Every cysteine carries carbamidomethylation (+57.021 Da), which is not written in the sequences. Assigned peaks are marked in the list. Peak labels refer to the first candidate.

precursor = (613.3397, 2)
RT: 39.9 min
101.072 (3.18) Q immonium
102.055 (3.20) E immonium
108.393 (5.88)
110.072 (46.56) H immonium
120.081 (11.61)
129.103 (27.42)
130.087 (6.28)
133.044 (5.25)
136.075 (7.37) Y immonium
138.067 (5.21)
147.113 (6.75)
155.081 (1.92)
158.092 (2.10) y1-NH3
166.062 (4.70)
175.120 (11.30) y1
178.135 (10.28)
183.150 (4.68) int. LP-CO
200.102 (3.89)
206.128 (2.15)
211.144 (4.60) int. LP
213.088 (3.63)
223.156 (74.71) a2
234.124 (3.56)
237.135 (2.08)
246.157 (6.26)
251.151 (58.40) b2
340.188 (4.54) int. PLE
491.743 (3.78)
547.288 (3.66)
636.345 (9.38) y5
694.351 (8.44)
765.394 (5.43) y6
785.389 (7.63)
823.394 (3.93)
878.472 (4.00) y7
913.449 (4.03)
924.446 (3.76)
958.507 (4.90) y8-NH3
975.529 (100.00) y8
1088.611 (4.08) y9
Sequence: HLPLEVAYQR (firm)
Modified residues: none; Theoretical neutral mass: 1224.6615 Da; Error: +2.7 ppm; Matched intensity: 71%; Backbone bonds with an ion: 6 of 9; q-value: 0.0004; Protein: Plectin (PLEC, Q15149); Position in protein: 3954-3963; Taxon: Homo sapiens; Neutral mass: 1224.665 Da; Residues whose order the peaks leave open: V6-Q9

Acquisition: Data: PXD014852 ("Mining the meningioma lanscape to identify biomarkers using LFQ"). Sample: Homo sapiens. Sample conditions: material: brain tumor tissue; clinical group: meningioma. Digestion of the proteins employed trypsin. Spectra were acquired by HCD fragmentation; the instrument was Q Exactive.